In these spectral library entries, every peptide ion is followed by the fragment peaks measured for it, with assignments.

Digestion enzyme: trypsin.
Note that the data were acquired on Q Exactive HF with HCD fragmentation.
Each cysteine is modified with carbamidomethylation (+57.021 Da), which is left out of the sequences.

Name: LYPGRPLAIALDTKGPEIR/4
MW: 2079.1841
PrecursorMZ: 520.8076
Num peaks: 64
102.056 3 Imm-E
110.072 7
120.081 12
129.103 43
130.066 5
130.087 4
132.081 3
136.076 100 Imm-Y
141.103 22
143.118 9
147.113 4
157.134 7 internal LA-CO
159.092 5
171.113 3
173.129 8
175.119 15 y1
185.129 6 internal LA
187.087 6
199.181 3
201.124 7 internal LD-CO
207.113 5
212.140 3 internal TK-H2O
229.119 3 internal LD
230.150 8 internal TK
249.160 57 a2
272.176 12
277.155 9 b2
288.203 21 y2
296.682 5
298.140 4
300.156 3 internal ALD
300.171 9
311.183 5 internal PGR
339.227 4
350.211 7 y6 2+
353.224 7
388.743 9
400.735 14 y7 2+
444.246 28
458.248 5 y8 2+
502.798 5
503.276 3
514.299 9 y4
514.791 4 y9 2+
543.314 4
550.310 5 y10 2+
571.320 51 y5
592.357 17 internal PGRPLA
596.351 3
602.019 20 y17 3+
648.852 3
656.398 3
677.446 3
699.415 9 y6
705.441 10
743.430 24
748.482 3
776.478 15
800.463 7 y7
889.562 4
915.489 11 y8
1004.589 15
1028.574 3 y9
1105.637 3
Probability: 0.99